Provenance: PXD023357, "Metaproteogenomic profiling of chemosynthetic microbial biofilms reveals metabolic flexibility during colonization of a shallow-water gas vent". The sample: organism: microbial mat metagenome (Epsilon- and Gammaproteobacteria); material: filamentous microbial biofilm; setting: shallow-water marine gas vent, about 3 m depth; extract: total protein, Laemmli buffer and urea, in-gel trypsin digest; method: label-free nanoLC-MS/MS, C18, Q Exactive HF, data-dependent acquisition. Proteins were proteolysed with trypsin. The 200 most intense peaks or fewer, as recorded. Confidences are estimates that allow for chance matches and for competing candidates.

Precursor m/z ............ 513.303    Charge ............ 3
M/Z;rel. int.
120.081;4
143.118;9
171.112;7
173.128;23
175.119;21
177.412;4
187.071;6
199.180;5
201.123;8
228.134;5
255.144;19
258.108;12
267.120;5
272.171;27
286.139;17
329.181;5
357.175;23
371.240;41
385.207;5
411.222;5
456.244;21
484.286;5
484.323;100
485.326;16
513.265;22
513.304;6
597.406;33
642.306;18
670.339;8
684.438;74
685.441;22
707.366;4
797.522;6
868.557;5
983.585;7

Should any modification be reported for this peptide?
No.

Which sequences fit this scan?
{"VAGEVVDALSIIVPR": "99%"}

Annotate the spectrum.
484.323 -> y4, 684.438 -> y6, 371.240 -> y3, 597.406 -> y5, 272.171 -> y2, 173.128 -> internal LS-CO, 357.175 -> b4, 685.441 -> y6 13C, 456.244 -> b5, 175.119 -> y1, 255.144 -> y2-NH3, 286.139 -> internal GEV, 485.326 -> y4 13C, 258.108 -> internal AGE, 143.118 -> a2, 670.339 -> b7, 201.123 -> internal LS, 171.112 -> b2, 983.585 -> y9, 797.522 -> y7, 513.304 -> precursor^3, 187.071 -> internal GE, 868.557 -> y8, 228.134 -> b3, 385.207 -> internal GEVV, 329.181 -> a4

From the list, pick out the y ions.
y1, y2, y3, y4, y5, y6, y7, y8 and y9.